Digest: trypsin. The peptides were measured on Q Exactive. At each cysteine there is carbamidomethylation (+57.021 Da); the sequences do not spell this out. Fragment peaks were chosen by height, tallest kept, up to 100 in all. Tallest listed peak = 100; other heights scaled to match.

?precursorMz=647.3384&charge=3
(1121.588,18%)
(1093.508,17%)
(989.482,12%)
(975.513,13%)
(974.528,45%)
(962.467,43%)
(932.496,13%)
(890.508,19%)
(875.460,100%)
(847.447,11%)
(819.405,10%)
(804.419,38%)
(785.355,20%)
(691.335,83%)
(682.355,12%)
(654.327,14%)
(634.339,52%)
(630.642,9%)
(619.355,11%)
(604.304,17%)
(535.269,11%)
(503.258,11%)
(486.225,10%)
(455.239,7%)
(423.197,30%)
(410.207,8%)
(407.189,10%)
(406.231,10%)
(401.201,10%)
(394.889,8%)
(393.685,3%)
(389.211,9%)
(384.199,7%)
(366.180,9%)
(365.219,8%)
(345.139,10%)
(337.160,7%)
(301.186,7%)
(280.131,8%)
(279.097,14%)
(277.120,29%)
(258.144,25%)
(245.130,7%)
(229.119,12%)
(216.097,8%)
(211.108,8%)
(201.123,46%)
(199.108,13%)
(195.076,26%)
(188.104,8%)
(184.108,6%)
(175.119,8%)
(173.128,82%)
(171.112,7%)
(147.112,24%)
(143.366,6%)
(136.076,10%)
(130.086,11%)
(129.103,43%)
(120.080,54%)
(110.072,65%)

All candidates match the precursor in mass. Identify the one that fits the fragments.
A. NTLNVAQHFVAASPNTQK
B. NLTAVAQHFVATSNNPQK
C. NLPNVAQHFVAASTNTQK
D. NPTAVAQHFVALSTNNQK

NPTAVAQHFVALSTNNQK, choice D. For the b and y ions, the match counts are 2 for A, 1 for B, 1 for C and 12 for D.

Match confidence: confident
Peaks accounted for:
- y1, 147.112
- y3, 389.211
- y4, 503.258
- y5, 604.304
- y6, 691.335
- y7, 804.419
- y8, 875.460
- y9, 974.528
- y10, 1121.588
- b7, 682.355
- b8, 819.405
- b8²⁺, 410.207
- y1-H2O, 129.103
- y1-NH3, 130.086
- y2-NH3, 258.144
- y4-NH3, 486.225
- b2-NH3, 195.076
- b4-H2O, 366.180
- b8-H2O²⁺, 401.201
- a2, 184.108
- int(AV), 171.112
- int(LS-CO), 173.128
- int(TN-CO), 188.104
- int(PT), 199.108
- int(LS), 201.123
- int(TN), 216.097
- int(AQH), 337.160
- int(HFVA), 455.239
- Imm-H, 110.072
- Imm-F, 120.080